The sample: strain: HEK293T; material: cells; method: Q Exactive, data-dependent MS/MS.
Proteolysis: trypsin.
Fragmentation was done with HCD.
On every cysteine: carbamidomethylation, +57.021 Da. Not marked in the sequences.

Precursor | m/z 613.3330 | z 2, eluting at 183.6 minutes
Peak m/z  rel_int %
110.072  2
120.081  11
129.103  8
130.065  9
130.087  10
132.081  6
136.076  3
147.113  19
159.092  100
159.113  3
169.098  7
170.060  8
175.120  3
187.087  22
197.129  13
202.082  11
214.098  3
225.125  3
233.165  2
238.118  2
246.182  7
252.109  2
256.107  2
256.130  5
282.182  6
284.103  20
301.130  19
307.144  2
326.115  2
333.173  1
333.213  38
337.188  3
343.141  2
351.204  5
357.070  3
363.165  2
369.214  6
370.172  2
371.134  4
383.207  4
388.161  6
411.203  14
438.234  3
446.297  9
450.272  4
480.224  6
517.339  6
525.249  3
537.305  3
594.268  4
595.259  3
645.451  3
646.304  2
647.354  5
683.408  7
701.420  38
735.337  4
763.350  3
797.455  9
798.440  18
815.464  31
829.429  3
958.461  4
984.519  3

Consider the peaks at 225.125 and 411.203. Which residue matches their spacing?
Observed difference: 186.078. Matching residue: tryptophan (W). Residue mass: 186.079.

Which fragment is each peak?
y1-H2O at 129.103; y1-NH3 at 130.087; y1 at 147.113; immonium W at 159.092; int. PA at 169.098; a2 at 197.129; int. NS at 202.082; b2 at 225.125; int. SPA-H2O at 238.118; y2 at 246.182; int. SPA at 256.130; int. PAI at 282.182; int. WN at 301.130; y3 at 333.213; int. SPAI at 369.214; int. NSPA at 370.172; a3 at 383.207; int. WNS at 388.161; b3 at 411.203; y4 at 446.297; y5 at 517.339; b4 at 525.249; b5-H2O at 594.268; y7-H2O at 683.408; y7 at 701.420; y8-H2O at 797.455; y8-NH3 at 798.440; y8 at 815.464; y9-NH3 at 984.519

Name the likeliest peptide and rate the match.
(pyro)-QIWNSPAISVK
Probability: 99%

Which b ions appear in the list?
b2, b3 and b4.

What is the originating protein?
Ribosomal oxygenase 2 (RIOX2, Q8IUF8), residues 429 to 439.

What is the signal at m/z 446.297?
Assignment for m/z 446.297: y4, i.e. the last 4 residues (ISVK), charge 1+.

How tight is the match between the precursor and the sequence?
By calculation the m/z is 613.3324, which means an error of +1.0 ppm.